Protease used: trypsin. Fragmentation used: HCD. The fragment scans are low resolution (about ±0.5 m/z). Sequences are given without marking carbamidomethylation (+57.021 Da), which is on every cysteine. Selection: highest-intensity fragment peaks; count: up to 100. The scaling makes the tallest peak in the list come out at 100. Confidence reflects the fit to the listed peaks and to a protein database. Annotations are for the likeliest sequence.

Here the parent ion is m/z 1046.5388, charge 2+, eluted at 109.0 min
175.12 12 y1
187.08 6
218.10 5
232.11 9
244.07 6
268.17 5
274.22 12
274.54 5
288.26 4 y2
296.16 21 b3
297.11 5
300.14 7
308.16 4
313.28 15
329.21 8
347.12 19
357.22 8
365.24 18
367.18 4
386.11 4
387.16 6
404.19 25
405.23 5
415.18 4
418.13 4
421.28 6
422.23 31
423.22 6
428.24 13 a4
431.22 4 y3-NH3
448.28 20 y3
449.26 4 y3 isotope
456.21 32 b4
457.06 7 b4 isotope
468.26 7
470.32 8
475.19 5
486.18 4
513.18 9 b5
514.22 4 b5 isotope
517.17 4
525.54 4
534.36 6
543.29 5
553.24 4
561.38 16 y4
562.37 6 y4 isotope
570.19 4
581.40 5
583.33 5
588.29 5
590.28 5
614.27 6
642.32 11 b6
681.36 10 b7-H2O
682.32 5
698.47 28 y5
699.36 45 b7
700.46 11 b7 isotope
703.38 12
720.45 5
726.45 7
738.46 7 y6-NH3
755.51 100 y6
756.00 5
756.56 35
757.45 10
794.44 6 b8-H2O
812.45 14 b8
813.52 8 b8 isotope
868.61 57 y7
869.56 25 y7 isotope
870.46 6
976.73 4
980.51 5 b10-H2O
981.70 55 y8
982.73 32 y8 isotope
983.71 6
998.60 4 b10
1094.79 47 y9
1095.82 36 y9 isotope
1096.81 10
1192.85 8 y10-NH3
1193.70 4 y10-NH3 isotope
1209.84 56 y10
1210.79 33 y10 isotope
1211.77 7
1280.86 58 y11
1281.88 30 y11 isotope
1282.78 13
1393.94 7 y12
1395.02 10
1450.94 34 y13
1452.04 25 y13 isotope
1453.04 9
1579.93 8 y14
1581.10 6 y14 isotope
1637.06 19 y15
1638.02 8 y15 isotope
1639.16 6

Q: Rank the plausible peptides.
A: [Gln->pyro-Glu]-QLACGEGLADLIIGHLCIR [firm]

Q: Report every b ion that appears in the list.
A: b3, b4, b5, b6, b7, b8 and b10.

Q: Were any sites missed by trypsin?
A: None.

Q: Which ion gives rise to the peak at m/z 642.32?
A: That's b6 at m/z 642.32, in other words the first 6 residues (QLACGE), charge 1+.